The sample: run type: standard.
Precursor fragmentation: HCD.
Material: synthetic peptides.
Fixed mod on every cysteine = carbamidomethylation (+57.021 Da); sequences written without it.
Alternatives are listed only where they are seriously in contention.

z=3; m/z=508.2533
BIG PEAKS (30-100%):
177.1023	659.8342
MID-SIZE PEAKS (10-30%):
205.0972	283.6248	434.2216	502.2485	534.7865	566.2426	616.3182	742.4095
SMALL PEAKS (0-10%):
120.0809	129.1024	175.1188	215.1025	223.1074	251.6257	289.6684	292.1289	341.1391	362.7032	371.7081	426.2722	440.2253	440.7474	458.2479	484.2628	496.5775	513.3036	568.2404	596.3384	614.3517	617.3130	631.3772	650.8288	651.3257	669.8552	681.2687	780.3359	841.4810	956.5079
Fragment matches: 175.1188 is y1 +R, 440.7474 is y7++, 484.2628 is y8++ +S, 534.7865 is y9++ +T, 616.3182 is y10++ +Y, 659.8342 is y11++ +S, 440.2253 is y11+++, 205.0972 is b2 +GF, 292.1289 is b3 +S, 650.8288 is y11-H2O++, 651.3257 is y11-NH3++, 177.1023 is a2, 502.2485 is prec-H2O+++, 120.0809 is imm(F)
Best candidate: GFSYTSGLRNHQR (confident, 99%)
Monoisotopic mass: 1521.7437 Da
Precursor error: -3.7 ppm
Explained intensity: 69%
Bonds covered: 6 of 12
Observed mass: 1521.738 Da